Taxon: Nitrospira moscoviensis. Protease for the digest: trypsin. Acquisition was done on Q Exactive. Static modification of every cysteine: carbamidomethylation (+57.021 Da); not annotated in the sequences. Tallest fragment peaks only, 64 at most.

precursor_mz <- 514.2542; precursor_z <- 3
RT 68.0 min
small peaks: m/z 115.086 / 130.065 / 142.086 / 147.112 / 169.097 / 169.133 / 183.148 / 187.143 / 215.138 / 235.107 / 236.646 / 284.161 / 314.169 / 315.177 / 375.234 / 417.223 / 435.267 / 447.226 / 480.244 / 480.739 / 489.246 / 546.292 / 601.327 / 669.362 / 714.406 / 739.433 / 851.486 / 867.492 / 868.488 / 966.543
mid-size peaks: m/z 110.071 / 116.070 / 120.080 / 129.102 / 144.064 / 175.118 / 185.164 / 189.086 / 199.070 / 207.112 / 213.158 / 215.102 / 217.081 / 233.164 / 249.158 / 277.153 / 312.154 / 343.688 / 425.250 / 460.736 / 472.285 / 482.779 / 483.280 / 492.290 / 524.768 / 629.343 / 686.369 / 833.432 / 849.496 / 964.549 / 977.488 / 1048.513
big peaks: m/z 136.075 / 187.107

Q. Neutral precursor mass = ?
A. Mass (neutral) 1539.741 Da, computed as (m/z − 1.00728) × 3.

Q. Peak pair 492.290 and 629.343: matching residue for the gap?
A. A gap of 137.053 fits histidine (H), residue mass 137.059.

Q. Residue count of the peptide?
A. 14 residues in total.

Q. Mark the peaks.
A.
175.118 y1 +R
435.267 y3 +IF
492.290 y4 +G
629.343 y5 +H
315.177 y5^2
686.369 y6 +G
343.688 y6^2
833.432 y7 +F
417.223 y7^2
460.736 y8^2 +S
977.488 y9 +G
489.246 y9^2
1048.513 y10 +A
524.768 y10^2
217.081 b2 +DT
480.244 y9-H2O^2
480.739 y9-NH3^2
199.070 b2-H2O
312.154 b3-H2O
189.086 a2
187.143 internal TL-CO
207.112 internal YA-CO
215.138 internal TL
235.107 internal YA
249.158 internal LY-CO
277.153 internal LY
110.071 H immonium
120.080 F immonium
136.075 Y immonium

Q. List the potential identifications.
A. DTLYAGSFGHGIFR
Confidence: confident, 99%
Other contenders: nothing close

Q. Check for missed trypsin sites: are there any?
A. Missed cleavages: none.

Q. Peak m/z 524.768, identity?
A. The peak at m/z 524.768 belongs to y10^2, i.e. the last 10 residues (AGSFGHGIFR), charge 2+.

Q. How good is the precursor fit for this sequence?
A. Computed m/z 514.2563, giving -4.1 ppm error.

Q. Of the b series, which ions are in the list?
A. b2.